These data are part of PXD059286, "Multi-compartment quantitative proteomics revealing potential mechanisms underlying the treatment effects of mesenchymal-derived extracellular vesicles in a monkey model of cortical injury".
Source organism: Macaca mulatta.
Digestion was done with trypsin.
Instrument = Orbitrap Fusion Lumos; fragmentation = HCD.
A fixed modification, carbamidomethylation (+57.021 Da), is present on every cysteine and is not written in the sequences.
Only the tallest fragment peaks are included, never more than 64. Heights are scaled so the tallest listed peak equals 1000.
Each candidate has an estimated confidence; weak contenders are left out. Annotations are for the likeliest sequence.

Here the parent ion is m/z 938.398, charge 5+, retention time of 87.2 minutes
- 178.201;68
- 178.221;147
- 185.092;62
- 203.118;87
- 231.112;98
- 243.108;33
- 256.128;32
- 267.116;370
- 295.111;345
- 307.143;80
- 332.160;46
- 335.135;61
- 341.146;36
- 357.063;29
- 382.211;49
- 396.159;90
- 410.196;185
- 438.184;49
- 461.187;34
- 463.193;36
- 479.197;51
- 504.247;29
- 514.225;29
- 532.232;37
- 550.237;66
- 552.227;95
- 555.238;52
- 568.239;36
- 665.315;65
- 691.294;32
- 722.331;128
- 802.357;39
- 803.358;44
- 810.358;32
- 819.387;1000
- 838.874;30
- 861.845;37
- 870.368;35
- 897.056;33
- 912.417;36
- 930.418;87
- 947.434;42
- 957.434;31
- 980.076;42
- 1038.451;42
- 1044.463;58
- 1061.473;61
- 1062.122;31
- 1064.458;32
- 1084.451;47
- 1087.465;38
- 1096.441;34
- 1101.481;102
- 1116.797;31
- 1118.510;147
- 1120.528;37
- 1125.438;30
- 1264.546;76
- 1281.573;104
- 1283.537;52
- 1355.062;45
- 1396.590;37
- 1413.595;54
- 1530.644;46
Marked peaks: 307.143 y2 +CK, 438.184 y3 +M, 552.227 y4 +N, 665.315 y5 +L, 722.331 y6 +G, 819.387 y7 +P, 410.196 y7++, 1118.510 y10 +GNQ, 1281.573 y11 +Y, 295.111 b2 +M(ox)F, 396.159 b3 +T, 568.239 b5 +TA, 802.357 y7-NH3, 930.418 y8-NH3, 1044.463 y9-NH3, 1101.481 y10-NH3, 1264.546 y11-NH3, 231.112 b2-CH4SO, 332.160 b3-CH4SO, 479.197 b4-H2O, 504.247 b5-CH4SO, 550.237 b5-H2O, 267.116 a2, 243.108 internal NQ, 335.135 internal YGN, 341.146 internal PDQ, 382.211 internal PGLN, 463.193 internal YGNQ, 555.238 internal PDQVD
Likeliest peptide: M(ox)FTTAPDQVDKEDEDFQESNKMHSMNGFMYGNQPGLNMCK
Estimated confidence: high, 90%
Molecular formula: C196H295N53O69S6
Calculated mass: 4686.9528 Da
Bond coverage: 11 of 39
Neutral mass: 4686.954 Da
Residues the ladder does not order: M1-F2, T4-A5, P6-M29, G31-Q33, C39-K40